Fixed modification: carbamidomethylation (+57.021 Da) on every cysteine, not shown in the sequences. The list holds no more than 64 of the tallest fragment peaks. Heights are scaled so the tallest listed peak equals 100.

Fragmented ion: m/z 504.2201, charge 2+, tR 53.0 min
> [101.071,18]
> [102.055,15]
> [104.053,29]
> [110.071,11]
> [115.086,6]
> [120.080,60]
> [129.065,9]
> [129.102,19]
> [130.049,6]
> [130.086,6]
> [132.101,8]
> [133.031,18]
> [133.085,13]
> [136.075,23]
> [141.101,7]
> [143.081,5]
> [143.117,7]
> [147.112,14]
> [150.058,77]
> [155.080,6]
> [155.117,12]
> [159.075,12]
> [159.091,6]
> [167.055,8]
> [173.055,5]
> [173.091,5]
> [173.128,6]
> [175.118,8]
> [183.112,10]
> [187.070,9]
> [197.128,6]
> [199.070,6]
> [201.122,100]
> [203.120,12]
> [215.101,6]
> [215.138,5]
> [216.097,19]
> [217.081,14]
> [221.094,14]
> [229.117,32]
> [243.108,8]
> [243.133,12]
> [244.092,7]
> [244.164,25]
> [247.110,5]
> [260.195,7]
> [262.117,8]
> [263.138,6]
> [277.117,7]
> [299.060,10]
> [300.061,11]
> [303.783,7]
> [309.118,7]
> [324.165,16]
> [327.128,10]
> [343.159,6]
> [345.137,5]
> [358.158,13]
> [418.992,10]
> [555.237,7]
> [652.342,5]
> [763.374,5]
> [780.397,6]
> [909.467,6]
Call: DLESQVDAM
Chance of being right: 95%
Elemental formula: C40H66N10O18S; Monoisotopic mass: 1006.4277 Da; Precursor error: -2.1 ppm; Intensity explained: 36%; Cleavages seen: 4 of 8; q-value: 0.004; Source protein: Tropomyosin-like (LOC116303629, A0A6P8IPS3); Termini: one end was not made by the enzyme; Order not shown by the fragments: D1-L2, S4-D7
Assigned peaks:
m/z 201.122: a2
m/z 150.058: y1
m/z 229.117: b2
m/z 104.053: Imm-M
m/z 101.071: Imm-Q
m/z 102.055: Imm-E
m/z 221.094: y2
m/z 358.158: b3
m/z 555.237: b5-H2O
m/z 343.159: int(QVD)

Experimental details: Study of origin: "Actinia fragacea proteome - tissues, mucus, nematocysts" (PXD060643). The biological source of the sample is Actinia fragacea. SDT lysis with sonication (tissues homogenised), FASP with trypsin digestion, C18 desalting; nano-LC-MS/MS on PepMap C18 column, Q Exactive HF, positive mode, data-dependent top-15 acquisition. The sample: extract: SDT buffer protein extract, trypsin digest. Enzyme used for proteolysis: trypsin. Tandem mass spectra were obtained on Q Exactive HF by means of HCD fragmentation.